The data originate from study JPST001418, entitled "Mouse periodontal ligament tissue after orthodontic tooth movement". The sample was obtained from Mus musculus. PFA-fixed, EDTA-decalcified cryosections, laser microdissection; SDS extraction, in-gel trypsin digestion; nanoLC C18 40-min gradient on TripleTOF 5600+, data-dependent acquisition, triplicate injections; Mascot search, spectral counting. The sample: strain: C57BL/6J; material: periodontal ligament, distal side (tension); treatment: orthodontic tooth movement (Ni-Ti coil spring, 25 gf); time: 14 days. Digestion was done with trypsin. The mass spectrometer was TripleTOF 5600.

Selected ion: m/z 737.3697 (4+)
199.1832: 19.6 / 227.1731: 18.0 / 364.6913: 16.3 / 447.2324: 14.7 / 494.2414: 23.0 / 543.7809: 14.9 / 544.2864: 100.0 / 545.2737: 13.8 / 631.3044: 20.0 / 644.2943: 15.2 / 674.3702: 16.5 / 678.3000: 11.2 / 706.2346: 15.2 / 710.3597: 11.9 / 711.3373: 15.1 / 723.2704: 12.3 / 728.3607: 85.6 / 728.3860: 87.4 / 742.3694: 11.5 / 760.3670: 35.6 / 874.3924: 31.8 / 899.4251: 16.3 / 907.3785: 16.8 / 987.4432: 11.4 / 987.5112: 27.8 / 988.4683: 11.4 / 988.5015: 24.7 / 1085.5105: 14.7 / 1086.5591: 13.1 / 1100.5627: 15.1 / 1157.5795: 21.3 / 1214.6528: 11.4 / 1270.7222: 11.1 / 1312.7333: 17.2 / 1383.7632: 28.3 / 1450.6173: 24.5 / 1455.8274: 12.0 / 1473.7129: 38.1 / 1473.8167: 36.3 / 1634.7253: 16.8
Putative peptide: LIPDTPYSVNIVALYSDGEGNPSPSQGR
Conf.: 90%
PTMs: none; Elemental formula: C129H200N34O45; Matched intensity: 47%; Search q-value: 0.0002; Source protein: Collagen alpha-1(XII) chain (Col12a1, Q60847); Position in protein: 1996-2023; Stretches of unproven order: P3-N10, I11-V12, S16-D17, G18-E19, G20-N21, S25-R28
Assignments: 544.2864 (y5), 728.3607 (y7), 1383.7632 (b13), 1450.6173 (y14), 631.3044 (y6), 199.1832 (a2), 227.1731 (b2), 1312.7333 (b12), 1634.7253 (y16), 364.6913 (y7 2+), 899.4251 (y9), 644.2943 (y13 2+), 711.3373 (y7-NH3), 1100.5627 (b10), 447.2324 (y4), 1085.5105 (y11), 710.3597 (y7-H2O)